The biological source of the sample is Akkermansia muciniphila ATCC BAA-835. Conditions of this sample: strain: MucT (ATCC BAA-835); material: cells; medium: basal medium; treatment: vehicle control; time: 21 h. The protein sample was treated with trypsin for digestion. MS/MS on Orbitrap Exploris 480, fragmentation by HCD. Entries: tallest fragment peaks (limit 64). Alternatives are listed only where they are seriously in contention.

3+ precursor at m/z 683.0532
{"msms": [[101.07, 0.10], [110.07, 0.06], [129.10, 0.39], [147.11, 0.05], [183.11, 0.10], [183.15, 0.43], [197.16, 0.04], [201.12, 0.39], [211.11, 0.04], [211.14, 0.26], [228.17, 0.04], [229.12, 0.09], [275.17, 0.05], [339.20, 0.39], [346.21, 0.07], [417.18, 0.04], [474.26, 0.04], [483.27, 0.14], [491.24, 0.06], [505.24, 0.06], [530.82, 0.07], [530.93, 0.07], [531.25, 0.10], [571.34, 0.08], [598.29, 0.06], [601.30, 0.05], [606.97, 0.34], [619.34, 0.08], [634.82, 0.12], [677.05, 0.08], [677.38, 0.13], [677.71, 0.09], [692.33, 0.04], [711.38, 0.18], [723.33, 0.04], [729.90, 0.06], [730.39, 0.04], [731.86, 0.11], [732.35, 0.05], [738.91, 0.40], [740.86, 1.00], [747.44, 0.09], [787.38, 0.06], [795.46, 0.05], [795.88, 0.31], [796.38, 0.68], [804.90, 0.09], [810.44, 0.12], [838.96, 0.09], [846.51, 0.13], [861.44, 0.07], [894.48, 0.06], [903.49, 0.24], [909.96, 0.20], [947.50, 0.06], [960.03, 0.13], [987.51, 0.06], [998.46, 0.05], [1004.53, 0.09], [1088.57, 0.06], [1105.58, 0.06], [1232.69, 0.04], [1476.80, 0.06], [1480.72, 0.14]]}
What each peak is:
| m/z | ion |
|---|---|
| 147.11 | y1 +K |
| 491.24 | y4 +EQS |
| 619.34 | y5 +K |
| 747.44 | y6 +K |
| 846.51 | y7 +V |
| 530.82 | y9++ +TI |
| 1232.69 | y11 +GD |
| 1476.80 | y13 +PF |
| 738.91 | y13++ |
| 795.46 | y14++ +L |
| 838.96 | y15++ +S |
| 903.49 | y16++ +E |
| 960.03 | y17++ +I |
| 571.34 | b5 |
| 987.51 | b9 |
| 1088.57 | b10 +T |
| 129.10 | y1-H2O |
| 729.90 | y13-H2O++ |
| 730.39 | y13-NH3++ |
| 894.48 | y16-H2O++ |
| 677.05 | precursor-H2O+++ |
| 677.38 | precursor-NH3+++ |
| 417.18 | internal-PFGD |
| 101.07 | immonium Q |
Possible sequences:
1) KIESLPFGDTIVKKEQSK, high, 99%
Mods: none
Elemental formula: C92H155N23O29
Calculated monoisotopic mass: 2046.1361 Da
Precursor error: +0.8 ppm
Explained intensity: 29%
Bond coverage: 13 of 17
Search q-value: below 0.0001
Order taken from the database: P6-F7, G8-D9, E15-S17
Probable second peptide in the scan: EVPIQPDYTGHVLDHAGAK (3+, m/z 683.02): b2 229.12, y3 275.17, y4 346.21, y5 483.27, y6 598.29, y7 711.38, y8 810.44, y9 947.50, y10 1004.53, y14 1480.72